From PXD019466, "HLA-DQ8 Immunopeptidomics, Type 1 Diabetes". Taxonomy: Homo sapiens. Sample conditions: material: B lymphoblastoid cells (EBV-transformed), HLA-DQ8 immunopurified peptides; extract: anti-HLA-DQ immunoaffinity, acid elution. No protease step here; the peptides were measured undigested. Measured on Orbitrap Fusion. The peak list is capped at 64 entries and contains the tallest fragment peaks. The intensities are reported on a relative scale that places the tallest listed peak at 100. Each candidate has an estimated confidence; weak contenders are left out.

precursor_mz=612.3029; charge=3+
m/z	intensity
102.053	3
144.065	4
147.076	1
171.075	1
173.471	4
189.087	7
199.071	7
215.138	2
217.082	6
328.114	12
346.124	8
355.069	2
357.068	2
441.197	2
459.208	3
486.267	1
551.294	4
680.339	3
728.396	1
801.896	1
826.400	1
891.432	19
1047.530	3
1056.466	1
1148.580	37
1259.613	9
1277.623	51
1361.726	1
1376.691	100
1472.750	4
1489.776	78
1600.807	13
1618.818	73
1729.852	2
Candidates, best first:
1. DTELVETRPAGDRTFQ, probability 99%
Elemental formula: C77H123N23O29; Theoretical neutral mass: 1833.8857 Da; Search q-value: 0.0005; From protein: HLA class I histocompatibility antigen, B alpha chain (HLA-B, P01889); Position in protein: 251-266; Species: Homo sapiens
Identified fragments: {"immonium E": 102.053, "y1": 147.076, "a2": 189.087, "b2-H2O": 199.071, "b2": 217.082, "b3-H2O": 328.114, "b3": 346.124, "b4-H2O": 441.197, "b4": 459.208, "int(VETR)": 486.267, "y4": 551.294, "y12-NH3 2+": 680.339, "y8": 891.432, "y9": 1047.530, "y10": 1148.580, "y11-H2O": 1259.613, "y11": 1277.623, "y12": 1376.691, "y13-NH3": 1472.750, "y13": 1489.776, "y14-H2O": 1600.807, "y14": 1618.818}